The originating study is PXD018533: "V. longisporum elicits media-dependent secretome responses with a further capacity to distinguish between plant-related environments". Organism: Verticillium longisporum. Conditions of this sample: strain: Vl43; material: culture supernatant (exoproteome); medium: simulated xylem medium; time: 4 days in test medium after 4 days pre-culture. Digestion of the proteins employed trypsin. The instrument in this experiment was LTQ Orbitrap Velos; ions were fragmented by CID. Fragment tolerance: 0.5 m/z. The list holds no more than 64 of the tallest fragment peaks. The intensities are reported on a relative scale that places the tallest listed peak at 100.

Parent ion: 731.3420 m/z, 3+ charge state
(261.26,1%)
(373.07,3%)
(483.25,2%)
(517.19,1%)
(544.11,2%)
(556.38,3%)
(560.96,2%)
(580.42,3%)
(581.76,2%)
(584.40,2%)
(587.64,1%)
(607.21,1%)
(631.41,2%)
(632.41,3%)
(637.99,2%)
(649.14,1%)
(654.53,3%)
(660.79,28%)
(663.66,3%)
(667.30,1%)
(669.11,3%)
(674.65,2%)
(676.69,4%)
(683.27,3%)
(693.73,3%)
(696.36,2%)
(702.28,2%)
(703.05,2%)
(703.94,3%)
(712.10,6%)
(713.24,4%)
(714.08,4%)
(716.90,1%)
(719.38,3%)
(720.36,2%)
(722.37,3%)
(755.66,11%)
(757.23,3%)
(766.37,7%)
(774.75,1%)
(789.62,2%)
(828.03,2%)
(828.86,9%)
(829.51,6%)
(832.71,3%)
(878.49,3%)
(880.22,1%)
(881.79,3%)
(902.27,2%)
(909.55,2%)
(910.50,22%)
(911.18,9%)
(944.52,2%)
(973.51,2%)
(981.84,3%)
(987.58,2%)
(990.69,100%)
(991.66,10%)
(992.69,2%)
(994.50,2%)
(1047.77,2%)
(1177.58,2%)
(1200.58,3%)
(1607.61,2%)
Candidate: VIC[Carbamidomethyl]YFSAGTYEEWRPDAK (90%)
Precursor mass error: -0.1 ppm; Backbone bonds with an ion: 6 of 17; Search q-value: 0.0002; Neutral mass: 2191.004 Da; Residues the ladder does not order: V1-I2, A7-R14, P15-K18
Peak labels: 712.10 [y12++], 755.66 [y13++], 828.86 [y14++], 910.50 [y15++], 990.69 [y16++], 660.79 [y16+++], 373.07 [b3], 683.27 [b5], 881.79 [b14++]